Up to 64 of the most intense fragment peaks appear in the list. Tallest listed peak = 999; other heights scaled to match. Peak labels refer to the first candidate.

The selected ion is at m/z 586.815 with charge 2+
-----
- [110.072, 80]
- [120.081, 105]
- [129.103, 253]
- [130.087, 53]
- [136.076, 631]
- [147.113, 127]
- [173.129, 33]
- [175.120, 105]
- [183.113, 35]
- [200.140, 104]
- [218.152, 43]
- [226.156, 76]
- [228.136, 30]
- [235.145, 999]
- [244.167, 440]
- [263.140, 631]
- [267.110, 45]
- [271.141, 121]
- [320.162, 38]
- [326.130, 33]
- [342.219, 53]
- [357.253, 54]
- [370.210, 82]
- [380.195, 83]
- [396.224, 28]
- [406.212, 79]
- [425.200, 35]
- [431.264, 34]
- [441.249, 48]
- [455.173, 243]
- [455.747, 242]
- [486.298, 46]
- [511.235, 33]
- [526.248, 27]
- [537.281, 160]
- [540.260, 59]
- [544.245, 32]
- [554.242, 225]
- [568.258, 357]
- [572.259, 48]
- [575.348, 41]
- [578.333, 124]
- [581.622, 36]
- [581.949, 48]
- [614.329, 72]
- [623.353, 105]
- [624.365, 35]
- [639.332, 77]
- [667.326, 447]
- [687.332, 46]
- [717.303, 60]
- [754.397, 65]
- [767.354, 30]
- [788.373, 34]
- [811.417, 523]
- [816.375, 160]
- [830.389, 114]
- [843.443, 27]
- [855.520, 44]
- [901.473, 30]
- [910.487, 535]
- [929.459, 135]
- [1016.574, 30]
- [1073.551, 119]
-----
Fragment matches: 147.11: y1, 244.17: y2, 357.25: y3, 486.30: y4, 623.35: y5, 754.40: y6, 811.42: y7, 406.21: y7^2, 910.49: y8, 455.75: y8^2, 1073.55: y9, 537.28: y9^2, 263.14: b2, 687.33: b6, 816.38: b7, 929.46: b8, 129.10: y1-H2O, 130.09: y1-NH3, 226.16: y2-H2O, 235.15: a2, 267.11: int(HE), 320.16: int(YVG), 326.13: int(GMH), 380.20: int(HEI), 425.20: int(VGMH), 455.17: int(GMHE), 511.24: int(MHEI), 110.07: imm H, 136.08: imm Y
Proposed peptide: VYVGMHEIPK - very high, 99%
Modifications: none | Calculated monoisotopic mass: 1171.6060 Da | Intensity explained: 68% | Bonds covered: 9 of 9 | Protein: Small ribosomal subunit protein uS8 (rpsH, Q72CG6) | Species: Nitratidesulfovibrio vulgaris

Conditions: The study covers Nitratidesulfovibrio vulgaris str. Hildenborough and Methanococcus maripaludis S2. Sample details: material: whole cells; medium: CCMA medium, anaerobic, 37 °C; time: stationary phase. Cleavage enzyme: trypsin. Mass spectrometer Orbitrap Exploris 480, fragmentation HCD.